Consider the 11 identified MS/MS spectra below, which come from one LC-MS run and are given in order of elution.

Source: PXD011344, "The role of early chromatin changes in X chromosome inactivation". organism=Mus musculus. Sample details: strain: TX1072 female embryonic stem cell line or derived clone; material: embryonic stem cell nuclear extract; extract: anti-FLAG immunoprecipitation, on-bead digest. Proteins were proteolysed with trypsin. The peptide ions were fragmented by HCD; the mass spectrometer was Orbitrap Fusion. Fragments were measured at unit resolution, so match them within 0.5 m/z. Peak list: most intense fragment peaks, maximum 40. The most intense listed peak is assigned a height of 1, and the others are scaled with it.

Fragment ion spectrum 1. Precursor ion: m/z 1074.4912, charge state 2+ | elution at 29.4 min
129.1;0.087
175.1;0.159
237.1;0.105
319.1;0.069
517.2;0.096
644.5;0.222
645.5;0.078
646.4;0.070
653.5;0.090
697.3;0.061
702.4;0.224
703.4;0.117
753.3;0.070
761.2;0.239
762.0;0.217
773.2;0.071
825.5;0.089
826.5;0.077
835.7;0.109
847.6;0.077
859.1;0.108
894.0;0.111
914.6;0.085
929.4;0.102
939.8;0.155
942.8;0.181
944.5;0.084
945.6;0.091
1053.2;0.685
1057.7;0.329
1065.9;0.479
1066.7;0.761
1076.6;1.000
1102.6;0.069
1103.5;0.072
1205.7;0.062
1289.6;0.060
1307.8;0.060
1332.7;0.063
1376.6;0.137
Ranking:
1) TYSFEQSWSSSRPASQSGR: 0.99
Modifications: none; Explained intensity: 25%; Taxon: Mus musculus; Observed mass: 2146.968 Da
Labelled peaks:
175.1: y1
237.1: a2
319.1: y3
517.2: y5-NH3 or y10^2+
644.5: y12-H2O^2+
653.5: y12^2+
702.4: y7
703.4: y7 isotope
761.2: y14^2+
825.5: b7-H2O or y15^2+
942.8: y17^2+
945.6: y9
1102.6: y11-NH3

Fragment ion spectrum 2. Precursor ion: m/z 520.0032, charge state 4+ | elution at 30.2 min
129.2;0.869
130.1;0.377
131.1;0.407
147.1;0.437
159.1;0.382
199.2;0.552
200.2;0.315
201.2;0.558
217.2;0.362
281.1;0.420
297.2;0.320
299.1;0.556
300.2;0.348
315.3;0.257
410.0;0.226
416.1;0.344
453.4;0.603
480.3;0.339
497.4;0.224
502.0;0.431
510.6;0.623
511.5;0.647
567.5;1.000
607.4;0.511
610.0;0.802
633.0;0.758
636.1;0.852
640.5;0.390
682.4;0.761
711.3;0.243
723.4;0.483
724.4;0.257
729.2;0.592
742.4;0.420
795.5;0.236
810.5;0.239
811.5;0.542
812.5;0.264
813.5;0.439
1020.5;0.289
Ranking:
1) EGAQKEGLMLDSHEELYK: 0.90
Modifications: none; Explained intensity: 32%; Taxon: Mus musculus; Observed mass: 2075.984 Da
Labelled peaks:
129.2: y1-H2O
147.1: y1
159.1: a2
410.0: y6^2+
453.4: y7^2+
497.4: b5-NH3
567.5: y9^2+
607.4: y15^3+
633.0: y10^2+
795.5: b8-H2O
813.5: b8
1020.5: y8

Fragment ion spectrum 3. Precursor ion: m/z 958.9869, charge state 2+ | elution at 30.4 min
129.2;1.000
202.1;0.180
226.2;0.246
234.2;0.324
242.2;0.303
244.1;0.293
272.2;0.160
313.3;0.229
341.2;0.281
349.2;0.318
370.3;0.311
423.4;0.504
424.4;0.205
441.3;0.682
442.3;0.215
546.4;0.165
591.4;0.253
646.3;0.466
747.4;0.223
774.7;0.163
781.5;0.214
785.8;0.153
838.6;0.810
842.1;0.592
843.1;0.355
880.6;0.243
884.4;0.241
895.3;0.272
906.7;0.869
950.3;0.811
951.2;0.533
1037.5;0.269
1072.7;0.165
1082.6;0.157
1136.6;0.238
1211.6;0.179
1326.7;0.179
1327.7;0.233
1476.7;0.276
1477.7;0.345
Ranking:
1) KIKAPQDVAMEDLEDKS: 0.99
Modifications: none; Explained intensity: 56%; Taxon: Mus musculus; Observed mass: 1915.959 Da
Labelled peaks:
234.2: y2
242.2: b2
349.2: y3
370.3: b3
423.4: b4-H2O
441.3: b4
442.3: b4 isotope
591.4: y5
774.7: y14^2+
781.5: b7
838.6: y15^2+
880.6: b8
895.3: y16^2+
906.7: b16^2+
950.3: p-H2O^2+
1037.5: y9
1082.6: b10
1136.6: y10
1211.6: b11
1326.7: b12
1476.7: y13

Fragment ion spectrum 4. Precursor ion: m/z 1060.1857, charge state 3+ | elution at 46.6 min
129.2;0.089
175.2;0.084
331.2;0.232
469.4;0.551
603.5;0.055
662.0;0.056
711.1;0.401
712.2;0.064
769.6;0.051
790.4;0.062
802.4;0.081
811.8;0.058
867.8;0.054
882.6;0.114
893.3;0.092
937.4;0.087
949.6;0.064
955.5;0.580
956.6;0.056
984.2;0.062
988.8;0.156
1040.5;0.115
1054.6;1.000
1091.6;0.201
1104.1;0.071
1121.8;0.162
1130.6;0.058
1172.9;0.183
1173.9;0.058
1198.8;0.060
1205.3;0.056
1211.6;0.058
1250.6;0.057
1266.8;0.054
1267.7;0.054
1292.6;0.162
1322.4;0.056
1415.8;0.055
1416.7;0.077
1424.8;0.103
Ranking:
1) SLDGEKSNTRDVIPMDTLGPDGYATVDRR: 0.90
Modifications: none; Explained intensity: 63%; Taxon: Mus musculus; Observed mass: 3177.535 Da
Labelled peaks:
175.2: y1
331.2: y2
469.4: y8^2+
711.1: y13^2+
882.6: y16^2+
893.3: y24^3+
937.4: y8
955.5: y26^3+
988.8: y18^2+
1054.6: p-H2O^3+
1121.8: b21^2+
1424.8: b27^2+

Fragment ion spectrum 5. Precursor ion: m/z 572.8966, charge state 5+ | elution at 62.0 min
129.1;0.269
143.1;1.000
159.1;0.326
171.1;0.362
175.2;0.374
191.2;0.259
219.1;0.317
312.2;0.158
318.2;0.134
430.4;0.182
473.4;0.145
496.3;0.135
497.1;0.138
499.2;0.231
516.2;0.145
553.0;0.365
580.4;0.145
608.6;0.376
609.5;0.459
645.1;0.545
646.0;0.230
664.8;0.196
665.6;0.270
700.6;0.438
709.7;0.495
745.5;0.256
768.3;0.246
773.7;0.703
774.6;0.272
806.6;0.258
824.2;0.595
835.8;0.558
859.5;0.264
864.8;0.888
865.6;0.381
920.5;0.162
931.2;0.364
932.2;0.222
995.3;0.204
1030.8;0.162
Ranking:
1) GLVSSDELAKDVTGAEALLERHQEHR: 0.99
Modifications: none; Explained intensity: 54%; Taxon: Mus musculus; Observed mass: 2859.447 Da
Labelled peaks:
143.1: a2
171.1: b2
175.2: y1
312.2: y2
496.3: y7^2+
516.2: y13^3+
553.0: y8^2+
609.5: y9^2+
645.1: y10^2+
709.7: y11^2+
768.3: y20^3+
773.7: y13^2+
806.6: y21^3+
824.2: y14^2+
835.8: y22^3+
931.2: y16^2+
995.3: y17^2+
1030.8: y18^2+

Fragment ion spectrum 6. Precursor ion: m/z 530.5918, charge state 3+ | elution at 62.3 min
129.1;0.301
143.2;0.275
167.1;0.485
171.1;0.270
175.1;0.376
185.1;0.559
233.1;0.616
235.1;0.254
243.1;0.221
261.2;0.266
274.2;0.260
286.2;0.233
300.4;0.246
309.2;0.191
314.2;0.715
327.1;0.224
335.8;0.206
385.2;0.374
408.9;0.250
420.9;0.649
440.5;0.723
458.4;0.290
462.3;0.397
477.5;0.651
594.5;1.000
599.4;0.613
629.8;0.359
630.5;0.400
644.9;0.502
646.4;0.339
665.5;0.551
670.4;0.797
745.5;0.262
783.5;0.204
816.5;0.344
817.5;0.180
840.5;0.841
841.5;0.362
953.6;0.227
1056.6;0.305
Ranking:
1) EMAAMCLGLAHSLSR: 0.99
Modifications: none; Explained intensity: 61%; Taxon: Mus musculus; Observed mass: 1588.754 Da
Labelled peaks:
175.1: y1
233.1: a2
243.1: b2-H2O
261.2: b2
300.4: y5^2+
314.2: b3-H2O
335.8: y6^2+
385.2: b4-H2O
420.9: y8^2+
462.3: y4
477.5: y9^2+
594.5: y11^2+
599.4: y5
629.8: y12^2+
665.5: y13^2+
670.4: y6
783.5: y7
840.5: y8
841.5: y8 isotope
953.6: y9
1056.6: y10

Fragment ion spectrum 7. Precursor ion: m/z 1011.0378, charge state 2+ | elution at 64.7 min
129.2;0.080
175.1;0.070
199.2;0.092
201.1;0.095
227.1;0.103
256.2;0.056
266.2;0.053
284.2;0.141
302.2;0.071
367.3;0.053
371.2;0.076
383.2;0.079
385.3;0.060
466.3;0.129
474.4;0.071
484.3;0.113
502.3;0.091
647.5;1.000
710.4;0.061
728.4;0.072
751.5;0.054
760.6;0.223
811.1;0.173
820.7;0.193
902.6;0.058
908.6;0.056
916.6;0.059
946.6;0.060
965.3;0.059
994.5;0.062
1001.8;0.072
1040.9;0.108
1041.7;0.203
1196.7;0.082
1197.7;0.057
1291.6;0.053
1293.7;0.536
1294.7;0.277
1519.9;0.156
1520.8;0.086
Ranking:
1) LSTVTPEPPSPSQLLQNGR: 0.90
Modifications: none; Explained intensity: 67%; Taxon: Mus musculus; Observed mass: 2020.061 Da
Labelled peaks:
175.1: y1
201.1: b2
284.2: b3-H2O
302.2: b3
383.2: b4-H2O
484.3: b5-H2O
502.3: b5
647.5: y12^2+
710.4: b7-H2O
728.4: b7
751.5: y14-H2O^2+
760.6: y14^2+
811.1: y15^2+
994.5: y9-H2O
1196.7: y11
1197.7: y11 isotope
1293.7: y12
1294.7: y12 isotope
1519.9: y14
1520.8: y14 isotope

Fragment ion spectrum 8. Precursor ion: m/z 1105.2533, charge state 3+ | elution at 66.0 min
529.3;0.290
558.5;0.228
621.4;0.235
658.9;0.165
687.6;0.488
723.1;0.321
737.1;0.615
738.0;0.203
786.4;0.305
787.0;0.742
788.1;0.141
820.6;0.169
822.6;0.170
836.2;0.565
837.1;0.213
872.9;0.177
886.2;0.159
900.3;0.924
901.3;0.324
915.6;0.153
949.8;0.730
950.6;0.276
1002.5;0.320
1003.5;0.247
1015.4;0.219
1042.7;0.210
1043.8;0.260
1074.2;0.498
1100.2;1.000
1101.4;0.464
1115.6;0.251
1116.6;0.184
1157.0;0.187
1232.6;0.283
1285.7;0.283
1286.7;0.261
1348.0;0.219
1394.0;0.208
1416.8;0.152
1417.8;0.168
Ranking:
1) IRHVDAHATLSDGVVVQVMGLLSNSGQPERK: 0.90
Modifications: none; Explained intensity: 65%; Taxon: Mus musculus; Observed mass: 3312.738 Da
Labelled peaks:
529.3: y4
558.5: y10^2+
621.4: b5
658.9: b12^2+
687.6: b13^2+
737.1: b14^2+
786.4: b15^2+
822.6: y15^2+
836.2: b16^2+
900.3: b17^2+
915.6: y8
949.8: b18^2+
1002.5: y9
1003.5: y9 isotope
1015.4: b19^2+
1043.8: b20^2+
1100.2: b21^2+
1115.6: y10
1116.6: y10 isotope
1157.0: b22^2+ or y22^2+
1285.7: y12
1286.7: y12 isotope
1416.8: y13
1417.8: y13 isotope

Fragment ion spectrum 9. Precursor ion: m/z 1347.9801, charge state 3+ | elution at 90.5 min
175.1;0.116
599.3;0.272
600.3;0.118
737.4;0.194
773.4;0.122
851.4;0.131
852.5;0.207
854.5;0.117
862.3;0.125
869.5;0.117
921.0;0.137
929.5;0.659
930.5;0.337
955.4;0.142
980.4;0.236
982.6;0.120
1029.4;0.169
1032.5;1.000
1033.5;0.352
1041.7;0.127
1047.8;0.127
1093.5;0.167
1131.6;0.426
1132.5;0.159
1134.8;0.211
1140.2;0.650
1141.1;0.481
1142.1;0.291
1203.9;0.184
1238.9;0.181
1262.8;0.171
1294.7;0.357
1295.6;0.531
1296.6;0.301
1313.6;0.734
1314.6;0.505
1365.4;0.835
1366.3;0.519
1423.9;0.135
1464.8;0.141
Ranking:
1) GHEQFPMQGSTLPPVNLTDDQIATGLYVCPNNENTLK: 0.90
Modifications: none; Explained intensity: 59%; Observed mass: 4040.918 Da
Labelled peaks:
599.3: b5
600.3: b5 isotope
929.5: y8
930.5: y8 isotope
955.4: b8
1032.5: y9
1033.5: y9 isotope
1131.6: y10
1132.5: y10 isotope
1203.9: b22^2+
1294.7: y11
1295.6: b12-H2O
1296.6: b12-H2O isotope
1313.6: b12
1314.6: b12 isotope
1365.4: y25^2+
1464.8: y13

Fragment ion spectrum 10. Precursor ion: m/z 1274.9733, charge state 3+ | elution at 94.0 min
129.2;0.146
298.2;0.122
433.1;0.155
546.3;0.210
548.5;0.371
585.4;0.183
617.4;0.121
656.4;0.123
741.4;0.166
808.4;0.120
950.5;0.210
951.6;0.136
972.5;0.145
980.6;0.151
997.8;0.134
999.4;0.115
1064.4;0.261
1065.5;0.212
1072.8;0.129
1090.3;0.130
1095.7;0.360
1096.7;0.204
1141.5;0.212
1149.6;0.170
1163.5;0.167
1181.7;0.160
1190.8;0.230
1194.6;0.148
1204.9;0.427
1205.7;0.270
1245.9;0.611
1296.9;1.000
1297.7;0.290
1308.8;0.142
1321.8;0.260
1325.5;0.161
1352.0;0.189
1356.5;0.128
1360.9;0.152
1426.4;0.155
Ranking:
1) LIDFGIANQMQPDTTSIVKDSQVGTVNYMAPEAIR: 0.90
Modifications: none; Explained intensity: 43%; Taxon: Mus musculus; Observed mass: 3821.898 Da
Labelled peaks:
546.3: b5
585.4: y5
656.4: y6
950.5: y8
951.6: y8 isotope
972.5: b9
980.6: y18-H2O^2+
1064.4: y9
1065.5: y9 isotope
1163.5: y10
1181.7: y22-H2O^2+
1190.8: y22^2+
1296.9: y24^2+
1321.8: y12 or b25-H2O^2+
1360.9: y25^2+
1426.4: y26^2+

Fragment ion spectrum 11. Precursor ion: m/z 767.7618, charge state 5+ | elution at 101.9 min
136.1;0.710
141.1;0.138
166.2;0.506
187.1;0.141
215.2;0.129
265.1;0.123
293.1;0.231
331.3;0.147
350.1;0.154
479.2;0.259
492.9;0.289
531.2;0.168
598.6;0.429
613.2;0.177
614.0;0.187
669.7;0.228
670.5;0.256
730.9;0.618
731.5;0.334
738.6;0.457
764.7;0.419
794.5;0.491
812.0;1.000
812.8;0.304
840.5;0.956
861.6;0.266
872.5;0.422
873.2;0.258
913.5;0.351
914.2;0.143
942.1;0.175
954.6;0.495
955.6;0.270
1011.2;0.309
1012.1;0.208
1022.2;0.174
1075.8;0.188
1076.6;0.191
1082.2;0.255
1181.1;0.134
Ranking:
1) ADYEIASKERDLFFELDAMDHLESFIAECDRR: 0.90
Modifications: none; Explained intensity: 37%; Taxon: Mus musculus; Observed mass: 3833.773 Da
Labelled peaks:
136.1: immonium Y
166.2: y2^2+
187.1: b2
331.3: y2
350.1: b3
479.2: b4
531.2: y4-H2O
613.2: y10^2+
669.7: y11^2+
738.6: y12^2+
861.6: y14^2+
954.6: y16^2+
1011.2: y17^2+
1022.2: b17^2+
1075.8: y18^2+
1082.2: y27^3+